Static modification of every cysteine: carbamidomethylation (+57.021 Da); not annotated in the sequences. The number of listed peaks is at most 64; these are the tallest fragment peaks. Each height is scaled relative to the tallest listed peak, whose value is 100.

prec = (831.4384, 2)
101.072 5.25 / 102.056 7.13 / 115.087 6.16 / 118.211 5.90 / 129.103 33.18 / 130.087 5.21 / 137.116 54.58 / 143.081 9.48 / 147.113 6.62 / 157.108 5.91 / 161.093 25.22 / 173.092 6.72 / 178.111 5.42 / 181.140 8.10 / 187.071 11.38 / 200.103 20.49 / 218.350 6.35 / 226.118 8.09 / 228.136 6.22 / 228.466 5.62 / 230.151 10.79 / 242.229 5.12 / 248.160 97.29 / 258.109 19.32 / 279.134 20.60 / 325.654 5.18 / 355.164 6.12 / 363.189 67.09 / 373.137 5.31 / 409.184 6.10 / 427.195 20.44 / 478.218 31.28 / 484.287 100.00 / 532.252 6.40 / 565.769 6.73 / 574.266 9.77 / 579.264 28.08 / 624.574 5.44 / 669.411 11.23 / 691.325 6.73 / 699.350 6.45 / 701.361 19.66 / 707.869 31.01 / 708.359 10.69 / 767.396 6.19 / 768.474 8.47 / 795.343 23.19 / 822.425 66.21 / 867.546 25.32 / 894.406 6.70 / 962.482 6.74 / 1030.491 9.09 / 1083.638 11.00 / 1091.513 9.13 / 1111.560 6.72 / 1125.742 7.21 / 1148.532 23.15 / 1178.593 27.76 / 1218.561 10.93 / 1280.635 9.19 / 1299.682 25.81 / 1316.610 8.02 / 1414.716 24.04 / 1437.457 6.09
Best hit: RIVDGKVVSETN(deam)DTK [almost certain]
Chemical formula: C69H120N20O27
Theoretical neutral mass: 1660.8632 Da
Observed mass: 1660.862 Da
Matched peaks:
- y1, 147.113
- y2, 248.160
- y3, 363.189
- y4, 478.218
- y5, 579.264
- y7, 795.343
- y8, 894.406
- y11, 1178.593
- b4, 484.287
- b6, 669.411
- b7, 768.474
- b8, 867.546
- b12, 1299.682
- b13, 1414.716
- b13^2, 707.869
- y1-H2O, 129.103
- y1-NH3, 130.087
- y2-H2O, 230.151
- b13-NH3^2, 699.350
- precursor-H2O^2, 822.425
- imm(E), 102.056

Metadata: Sample origin: Homo sapiens. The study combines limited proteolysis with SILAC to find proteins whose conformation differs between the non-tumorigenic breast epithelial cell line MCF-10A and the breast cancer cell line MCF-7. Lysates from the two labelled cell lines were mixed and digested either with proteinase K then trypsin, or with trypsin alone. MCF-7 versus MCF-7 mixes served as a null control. Conditions of this sample: strain: MCF-7; material: cell lysate; method: SILAC, Q Exactive; silac pair: MCF-7 vs MCF-7 control. Cleavage enzyme: trypsin. Fragmentation mode: HCD.